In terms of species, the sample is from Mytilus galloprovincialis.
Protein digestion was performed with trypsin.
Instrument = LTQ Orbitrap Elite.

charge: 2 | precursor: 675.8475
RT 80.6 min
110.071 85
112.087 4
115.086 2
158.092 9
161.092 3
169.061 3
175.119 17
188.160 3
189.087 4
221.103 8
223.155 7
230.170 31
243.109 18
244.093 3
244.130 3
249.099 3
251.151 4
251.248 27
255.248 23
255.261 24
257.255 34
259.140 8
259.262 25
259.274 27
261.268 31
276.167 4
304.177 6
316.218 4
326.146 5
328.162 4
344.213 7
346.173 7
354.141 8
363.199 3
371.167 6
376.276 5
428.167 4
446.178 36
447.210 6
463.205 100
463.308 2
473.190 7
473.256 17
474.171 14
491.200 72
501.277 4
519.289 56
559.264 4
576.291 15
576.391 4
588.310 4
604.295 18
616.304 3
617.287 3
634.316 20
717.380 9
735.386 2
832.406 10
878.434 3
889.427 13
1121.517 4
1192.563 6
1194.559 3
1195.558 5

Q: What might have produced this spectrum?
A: [+229.1629]-NEMLN[+0.9840]GVSTR
Certainty: 0.99

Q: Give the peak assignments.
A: 519.289 is y5 | 230.170 is whole tag | 634.316 is y6 | 604.295 is b3 | 473.256 is b2 | 175.119 is y1 | 889.427 is b6 | 832.406 is b5 | 717.380 is b4 | 158.092 is y1-NH3 | 259.140 is y2-NH3 | 346.173 is y3-NH3 | 344.213 is b1 | 316.218 is a1 | 112.087 is immonium R-NH3 | 276.167 is y2 | 501.277 is y5-H2O | 617.287 is y6-NH3 | 616.304 is y6-H2O | 244.130 is internal-GVS | 363.199 is y3 | 878.434 is y8

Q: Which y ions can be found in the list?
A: y1, y2, y3, y5, y6 and y8.

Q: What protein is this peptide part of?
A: V-type proton ATPase subunit a (MGAL_10B027985, A0A8B6DAR5), residues 256 to 265.

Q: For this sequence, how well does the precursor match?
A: Calculated m/z: 675.8479; error: -0.6 ppm.